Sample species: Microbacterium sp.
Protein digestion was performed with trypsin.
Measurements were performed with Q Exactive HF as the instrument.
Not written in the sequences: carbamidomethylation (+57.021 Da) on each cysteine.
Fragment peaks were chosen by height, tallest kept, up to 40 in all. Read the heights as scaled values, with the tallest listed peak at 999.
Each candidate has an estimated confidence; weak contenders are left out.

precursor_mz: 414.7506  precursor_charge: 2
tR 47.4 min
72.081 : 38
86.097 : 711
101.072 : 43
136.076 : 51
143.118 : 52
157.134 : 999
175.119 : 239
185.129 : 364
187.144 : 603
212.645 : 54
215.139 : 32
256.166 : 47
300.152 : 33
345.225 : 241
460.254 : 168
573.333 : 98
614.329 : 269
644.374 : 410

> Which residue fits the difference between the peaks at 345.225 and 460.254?
Observed difference: 115.029. Matching residue: aspartate (D). Residue mass: 115.027.

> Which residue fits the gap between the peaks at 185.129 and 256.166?
That is a gap of 71.037, so it matches alanine (A) (residue mass 71.037).

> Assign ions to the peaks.
175.119: y1, 345.225: y3, 460.254: y4, 573.333: y5, 644.374: y6, 185.129: b2, 256.166: b3, 157.134: a2, 72.081: imm. V, 86.097: imm. L/I

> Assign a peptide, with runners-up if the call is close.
{"AIALDVAR": 0.99}

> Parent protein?
Glycine dehydrogenase (decarboxylating) (gcvP, A0AAJ5SK22, Microbacterium maritypicum), residues 383 to 390.

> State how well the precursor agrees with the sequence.
The theoretical m/z is 414.7505, which gives an error of +0.2 ppm.

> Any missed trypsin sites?
None were missed.

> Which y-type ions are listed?
y1, y3, y4, y5 and y6.